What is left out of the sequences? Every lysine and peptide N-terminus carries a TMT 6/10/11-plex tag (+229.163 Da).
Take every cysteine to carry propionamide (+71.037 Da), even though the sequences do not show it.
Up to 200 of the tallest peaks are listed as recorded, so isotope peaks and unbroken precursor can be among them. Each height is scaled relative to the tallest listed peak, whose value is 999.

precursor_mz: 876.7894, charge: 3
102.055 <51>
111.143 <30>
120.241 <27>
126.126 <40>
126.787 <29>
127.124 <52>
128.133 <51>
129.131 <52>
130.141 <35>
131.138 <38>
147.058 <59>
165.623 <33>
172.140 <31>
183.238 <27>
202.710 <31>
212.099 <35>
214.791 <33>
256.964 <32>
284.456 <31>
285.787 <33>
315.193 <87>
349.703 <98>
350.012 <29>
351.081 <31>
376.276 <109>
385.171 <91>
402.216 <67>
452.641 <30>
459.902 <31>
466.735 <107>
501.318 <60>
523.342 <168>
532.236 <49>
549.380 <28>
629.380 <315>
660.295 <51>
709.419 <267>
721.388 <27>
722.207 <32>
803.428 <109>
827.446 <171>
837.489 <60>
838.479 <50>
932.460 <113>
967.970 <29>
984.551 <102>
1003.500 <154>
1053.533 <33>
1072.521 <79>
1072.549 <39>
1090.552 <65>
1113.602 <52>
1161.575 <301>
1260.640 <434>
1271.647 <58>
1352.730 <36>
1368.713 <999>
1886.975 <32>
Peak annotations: 376.276 = y1 | 523.342 = y2 | 709.419 = y3 | 837.489 = y4 | 984.551 = y5 | 1113.602 = y6 | 1271.647 = y8 | 1368.713 = y9 | 501.318 = b3 | 629.380 = b4 | 803.428 = b5 | 932.460 = b6 | 1003.500 = b7 | 1090.552 = b8 | 1161.575 = b9 | 1260.640 = b10 | 1072.521 = b8-18 | 385.171 = int PSAE | 532.236 = int PSAEF | 660.295 = int PSAEFQ | 102.055 = imm(E) | 126.126 = reporter | 127.124 = reporter | 128.133 = reporter | 129.131 = reporter | 130.141 = reporter | 131.138 = reporter
Peptide call: GTLQCEASAVPSAEFQWFK (0.99)
Chemical formula: C114[13C]8H184N26[15N]2O34S
Calculated mass: 2627.3460 Da
Mass error: +0.2 ppm
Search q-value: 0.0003
Organism: Mus musculus
Neutral mass: 2627.346 Da

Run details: The sample is from Mus musculus. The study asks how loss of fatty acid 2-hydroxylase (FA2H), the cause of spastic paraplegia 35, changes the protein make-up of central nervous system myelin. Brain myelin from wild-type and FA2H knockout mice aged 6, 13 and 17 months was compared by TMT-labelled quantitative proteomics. Recorded for this sample: material: brain myelin; mixed conditions: wild type and FA2H knockout at 6, 13 and 17 months. Proteolytic enzyme: trypsin. The instrument used was LTQ Orbitrap Velos. Multiply charged fragments may be listed at their singly charged m/z, since the data were charge-deconvoluted.